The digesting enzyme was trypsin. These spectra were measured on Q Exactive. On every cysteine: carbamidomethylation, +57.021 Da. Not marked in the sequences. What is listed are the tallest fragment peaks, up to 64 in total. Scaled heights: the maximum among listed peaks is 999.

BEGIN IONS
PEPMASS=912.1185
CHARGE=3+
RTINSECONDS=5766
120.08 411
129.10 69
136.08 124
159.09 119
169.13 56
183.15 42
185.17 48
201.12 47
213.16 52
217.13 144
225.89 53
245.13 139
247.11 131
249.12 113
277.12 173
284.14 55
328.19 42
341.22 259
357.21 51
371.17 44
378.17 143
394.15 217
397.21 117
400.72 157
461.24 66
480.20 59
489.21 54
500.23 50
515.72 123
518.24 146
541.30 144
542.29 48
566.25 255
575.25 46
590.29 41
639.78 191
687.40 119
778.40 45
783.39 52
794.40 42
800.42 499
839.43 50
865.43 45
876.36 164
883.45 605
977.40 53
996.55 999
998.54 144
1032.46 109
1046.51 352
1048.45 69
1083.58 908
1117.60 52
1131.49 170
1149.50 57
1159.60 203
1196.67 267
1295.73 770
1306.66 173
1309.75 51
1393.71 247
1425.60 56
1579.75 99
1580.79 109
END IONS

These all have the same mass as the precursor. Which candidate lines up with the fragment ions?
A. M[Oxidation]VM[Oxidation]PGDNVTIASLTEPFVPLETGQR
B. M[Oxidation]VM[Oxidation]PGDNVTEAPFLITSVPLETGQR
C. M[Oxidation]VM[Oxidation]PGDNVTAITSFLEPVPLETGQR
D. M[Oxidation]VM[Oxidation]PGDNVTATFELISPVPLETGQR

Option D: M[Oxidation]VM[Oxidation]PGDNVTATFELISPVPLETGQR. The number of matched b and y ions is 8 for A, 8 for B, 10 for C and 16 for D.

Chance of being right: 99%
Fragment ions: 461.24 y4 | 590.29 y5 +E | 800.42 y7 +PL | 400.72 y7(2+) | 996.55 y9 +PV | 1083.58 y10 +S | 542.29 y10(2+) | 1196.67 y11 +I | 1309.75 y12 +L | 247.11 b2 +M[Oxidation]V | 394.15 b3 +M[Oxidation] | 876.36 b8 | 977.40 b9 +T | 1048.45 b10 +A | 1149.50 b11 +T | 1425.60 b13 +FE | 783.39 y7-NH3 | 1131.49 b11-H2O | 201.12 int. VT | 249.12 int. TF | 277.12 int. FE | 378.17 int. TFE | 120.08 Imm-F